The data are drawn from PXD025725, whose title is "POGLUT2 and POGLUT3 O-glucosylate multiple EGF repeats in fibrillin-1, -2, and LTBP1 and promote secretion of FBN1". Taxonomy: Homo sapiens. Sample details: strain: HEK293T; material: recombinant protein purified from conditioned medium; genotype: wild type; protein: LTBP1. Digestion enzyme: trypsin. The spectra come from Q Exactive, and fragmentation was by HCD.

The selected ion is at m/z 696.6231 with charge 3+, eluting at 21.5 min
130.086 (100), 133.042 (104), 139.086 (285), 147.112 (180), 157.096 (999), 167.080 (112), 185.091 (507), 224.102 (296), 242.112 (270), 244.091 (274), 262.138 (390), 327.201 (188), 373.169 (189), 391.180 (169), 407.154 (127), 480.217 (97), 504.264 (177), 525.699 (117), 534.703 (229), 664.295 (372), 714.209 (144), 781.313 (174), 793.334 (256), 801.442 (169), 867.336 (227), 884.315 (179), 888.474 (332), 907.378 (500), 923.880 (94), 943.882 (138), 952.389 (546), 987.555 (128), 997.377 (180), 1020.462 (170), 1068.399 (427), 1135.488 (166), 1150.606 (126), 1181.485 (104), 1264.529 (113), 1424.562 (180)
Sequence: (+26)-ASGLGDHC(cam)EDINEC(cam)LEDK
Conf.: likely
Interpreted peaks:
ion	m/z
y1	147.112
y2	262.138
y3	391.180
y4	504.264
y6	793.334
y7	907.378
y8	1020.462
y9	1135.488
y10	1264.529
y12++	781.313
y14++	867.336
y15++	923.880
y16++	952.389
b2	185.091
b3	242.112
b7	664.295
b10	1068.399
b10++	534.703
b11	1181.485
b13	1424.562
y1-NH3	130.086
y3-H2O	373.169
y16-NH3++	943.882
b2-H2O	167.080
b3-H2O	224.102
b10-H2O++	525.699
a2	157.096
int NE	244.091
C(cam) immonium	133.042